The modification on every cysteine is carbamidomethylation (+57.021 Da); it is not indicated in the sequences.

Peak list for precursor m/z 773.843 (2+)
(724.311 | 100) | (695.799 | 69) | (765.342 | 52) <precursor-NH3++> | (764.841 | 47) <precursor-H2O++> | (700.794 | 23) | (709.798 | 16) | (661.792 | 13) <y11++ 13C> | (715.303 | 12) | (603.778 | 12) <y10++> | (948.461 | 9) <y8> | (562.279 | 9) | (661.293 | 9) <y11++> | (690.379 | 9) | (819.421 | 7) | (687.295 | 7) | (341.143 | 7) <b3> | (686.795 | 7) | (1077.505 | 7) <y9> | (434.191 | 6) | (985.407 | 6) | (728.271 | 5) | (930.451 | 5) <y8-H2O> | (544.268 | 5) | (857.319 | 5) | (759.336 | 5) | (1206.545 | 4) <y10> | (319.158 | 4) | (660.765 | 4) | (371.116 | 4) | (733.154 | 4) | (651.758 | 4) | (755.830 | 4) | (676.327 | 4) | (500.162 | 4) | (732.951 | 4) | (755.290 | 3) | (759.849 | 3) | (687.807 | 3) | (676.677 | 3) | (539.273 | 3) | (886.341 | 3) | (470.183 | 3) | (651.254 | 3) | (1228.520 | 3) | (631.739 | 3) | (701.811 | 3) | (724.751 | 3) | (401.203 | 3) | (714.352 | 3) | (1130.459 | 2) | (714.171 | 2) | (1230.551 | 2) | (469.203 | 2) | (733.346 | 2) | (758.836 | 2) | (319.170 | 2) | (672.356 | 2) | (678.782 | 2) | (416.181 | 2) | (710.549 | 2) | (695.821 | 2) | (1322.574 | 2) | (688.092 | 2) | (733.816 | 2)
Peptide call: QPDEEPMDMVVEK
Confidence: 90%
Alternative assignments: none
Elemental formula: C64H103N15O25S2
Calculated monoisotopic mass: 1545.6691 Da
Cleavages seen: 4 of 12
From protein: Protein O-GlcNAcase (OGA, O60502)
Location: 459-471
Order not fixed by the main ion series: Q1-P2, P6-K13

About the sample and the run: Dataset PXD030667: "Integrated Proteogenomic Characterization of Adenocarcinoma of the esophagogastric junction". The sample is from Homo sapiens. enzyme=trypsin. Which instrument? autoflex.